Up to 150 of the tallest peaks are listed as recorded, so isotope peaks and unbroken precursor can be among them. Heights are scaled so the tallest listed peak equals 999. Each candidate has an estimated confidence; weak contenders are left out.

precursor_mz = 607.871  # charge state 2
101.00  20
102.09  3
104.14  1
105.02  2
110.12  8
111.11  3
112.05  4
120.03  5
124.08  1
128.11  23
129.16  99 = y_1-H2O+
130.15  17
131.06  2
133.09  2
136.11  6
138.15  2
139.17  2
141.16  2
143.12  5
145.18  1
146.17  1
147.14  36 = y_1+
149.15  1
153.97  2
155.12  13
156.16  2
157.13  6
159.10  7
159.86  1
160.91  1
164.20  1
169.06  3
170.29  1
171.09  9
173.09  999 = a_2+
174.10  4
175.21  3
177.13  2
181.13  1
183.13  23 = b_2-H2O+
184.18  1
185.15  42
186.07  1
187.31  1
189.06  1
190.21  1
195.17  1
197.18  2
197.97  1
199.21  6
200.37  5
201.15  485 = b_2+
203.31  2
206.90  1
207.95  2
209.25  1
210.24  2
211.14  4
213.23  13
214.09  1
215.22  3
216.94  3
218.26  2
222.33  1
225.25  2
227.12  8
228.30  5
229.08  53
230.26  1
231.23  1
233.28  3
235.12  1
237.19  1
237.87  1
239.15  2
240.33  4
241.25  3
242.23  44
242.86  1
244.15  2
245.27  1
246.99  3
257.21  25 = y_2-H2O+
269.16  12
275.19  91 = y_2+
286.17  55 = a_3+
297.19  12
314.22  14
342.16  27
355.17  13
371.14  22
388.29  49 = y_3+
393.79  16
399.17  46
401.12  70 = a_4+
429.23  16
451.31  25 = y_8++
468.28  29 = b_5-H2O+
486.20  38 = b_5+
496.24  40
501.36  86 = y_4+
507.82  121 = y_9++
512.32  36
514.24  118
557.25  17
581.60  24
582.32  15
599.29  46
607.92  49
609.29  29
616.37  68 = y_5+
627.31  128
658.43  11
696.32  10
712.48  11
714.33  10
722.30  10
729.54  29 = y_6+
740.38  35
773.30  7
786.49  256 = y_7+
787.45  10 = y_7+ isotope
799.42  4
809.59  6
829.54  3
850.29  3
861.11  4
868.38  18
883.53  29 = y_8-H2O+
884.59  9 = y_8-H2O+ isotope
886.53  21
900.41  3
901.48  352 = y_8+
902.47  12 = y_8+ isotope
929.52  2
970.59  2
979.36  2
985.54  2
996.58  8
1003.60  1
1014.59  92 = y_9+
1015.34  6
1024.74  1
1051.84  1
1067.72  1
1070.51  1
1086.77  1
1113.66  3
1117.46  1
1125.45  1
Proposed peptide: TVIDGLDLLKK (prob. 0.99)
Molecular formula: C55H99N13O17
Calculated mass: 1213.7282 Da
Intensity explained: 71%
Bond coverage: 9 of 10
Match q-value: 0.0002
Precursor neutral mass: 1213.727 Da
Order not shown by the fragments: T1-V2

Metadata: Spectral libraries for DIA and PRM assays of viral proteins were also generated. Proteins were subjected to digestion with trypsin. Source instrument: Orbitrap Fusion Lumos. Fragment masses are of low resolution, good to about 0.5 m/z.